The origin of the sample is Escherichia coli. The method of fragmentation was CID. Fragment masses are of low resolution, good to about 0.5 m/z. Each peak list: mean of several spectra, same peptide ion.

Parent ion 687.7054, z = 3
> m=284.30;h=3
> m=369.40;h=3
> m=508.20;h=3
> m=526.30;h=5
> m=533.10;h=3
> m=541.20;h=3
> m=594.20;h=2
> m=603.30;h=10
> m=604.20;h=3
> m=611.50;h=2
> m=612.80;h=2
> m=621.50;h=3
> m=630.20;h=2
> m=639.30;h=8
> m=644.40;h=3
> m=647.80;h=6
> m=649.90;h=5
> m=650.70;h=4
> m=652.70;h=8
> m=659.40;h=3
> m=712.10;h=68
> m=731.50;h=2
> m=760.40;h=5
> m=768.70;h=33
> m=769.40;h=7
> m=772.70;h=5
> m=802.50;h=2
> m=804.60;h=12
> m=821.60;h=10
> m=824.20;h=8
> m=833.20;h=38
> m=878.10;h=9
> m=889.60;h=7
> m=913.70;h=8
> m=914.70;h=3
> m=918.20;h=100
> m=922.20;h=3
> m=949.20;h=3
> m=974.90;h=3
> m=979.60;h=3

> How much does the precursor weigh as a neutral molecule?
2060.094 Da [(m/z − 1.00728) × 3].

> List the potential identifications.
LLGLEIGADDYVAKPFSPR - 0.99

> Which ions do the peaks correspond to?
603.30 (y5); 731.50 (y6); 802.50 (y7); 647.80 (y11++); 712.10 (y13++); 768.70 (y14++); 833.20 (y15++); 889.60 (y16++); 918.20 (y17++); 284.30 (b3); 526.30 (b5); 508.20 (b5-H2O); 604.20 (y5 M+1)

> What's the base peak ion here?
m/z 918.20 is identified as y17++, representing the last 17 residues (GLEIGADDYVAKPFSPR), charge 2+.

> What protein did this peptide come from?
Transcriptional regulatory protein CreB (creB, P08368), residues 91 to 109.